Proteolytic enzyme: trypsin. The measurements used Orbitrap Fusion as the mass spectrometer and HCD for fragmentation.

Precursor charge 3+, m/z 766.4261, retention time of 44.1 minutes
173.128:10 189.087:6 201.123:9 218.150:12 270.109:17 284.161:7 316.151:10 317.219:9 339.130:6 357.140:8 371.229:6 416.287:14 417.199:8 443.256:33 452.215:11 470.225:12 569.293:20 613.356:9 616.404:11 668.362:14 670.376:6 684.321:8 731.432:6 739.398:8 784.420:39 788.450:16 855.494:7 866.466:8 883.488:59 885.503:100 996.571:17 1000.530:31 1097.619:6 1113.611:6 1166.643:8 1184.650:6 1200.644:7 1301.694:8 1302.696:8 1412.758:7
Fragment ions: 218.150 y2, 317.219 y3, 416.287 y4, 616.404 y6, 731.432 y7, 788.450 y8, 885.503 y9, 443.256 y9++, 1000.530 y10, 1113.611 y11, 1200.644 y12, 1301.694 y13, 371.229 b3, 613.356 b5, 670.376 b6, 784.420 b7, 883.488 b8, 996.571 b9, 1097.619 b10, 1184.650 b11, 1412.758 b13, 201.123 y2-NH3, 866.466 b8-NH3, 1166.643 b11-H2O, 855.494 a8, 189.087 internal-TS, 270.109 internal-DPG, 316.151 internal-SLD, 357.140 internal-PGDS, 417.199 internal-TSLD, 470.225 internal-PGDSI, 569.293 internal-PGDSIV, 1302.696 y13 M+1
Candidate peptides:
#1 KLEELGNVLTSLDPGDSIVVAK: firm, 99%
Formula: C101H173N25O35
Theoretical neutral mass: 2296.2526 Da
Intensity explained: 89%
Order taken from the database: K1-E3, E4-L5, S17-I18, A21-K22